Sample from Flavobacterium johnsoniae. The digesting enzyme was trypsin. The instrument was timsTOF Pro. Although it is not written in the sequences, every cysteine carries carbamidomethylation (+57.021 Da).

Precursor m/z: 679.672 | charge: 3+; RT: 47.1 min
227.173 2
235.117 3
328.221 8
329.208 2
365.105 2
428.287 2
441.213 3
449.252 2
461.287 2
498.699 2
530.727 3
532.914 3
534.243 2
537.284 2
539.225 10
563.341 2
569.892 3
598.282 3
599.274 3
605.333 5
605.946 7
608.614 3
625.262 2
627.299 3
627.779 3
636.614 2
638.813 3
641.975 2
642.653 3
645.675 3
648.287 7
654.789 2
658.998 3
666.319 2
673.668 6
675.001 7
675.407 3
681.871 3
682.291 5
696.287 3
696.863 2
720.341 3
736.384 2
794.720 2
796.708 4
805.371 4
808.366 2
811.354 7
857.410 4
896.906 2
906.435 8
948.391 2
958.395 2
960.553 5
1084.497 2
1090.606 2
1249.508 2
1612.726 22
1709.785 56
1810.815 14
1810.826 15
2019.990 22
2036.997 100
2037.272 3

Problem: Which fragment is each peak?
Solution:
precursor	2037.00
y14	1709.79
y13	1612.73
y15	1810.83
y8 2+	539.23
b3	328.22
y6	811.35
y5	648.29
precursor-H2O 3+	673.67
b9	960.55
b6	675.41
y8-NH3 2+	530.73
b6-H2O 2+	329.21
LTPH internal	449.25
y15-H2O 2+	896.91
y10	1249.51
y16 3+	641.98
b2	227.17
y10 2+	625.26
PHIL internal	461.29
y4	534.24

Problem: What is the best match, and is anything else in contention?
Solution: ILTPHILGDEHYNCAQR
Conf.: very strong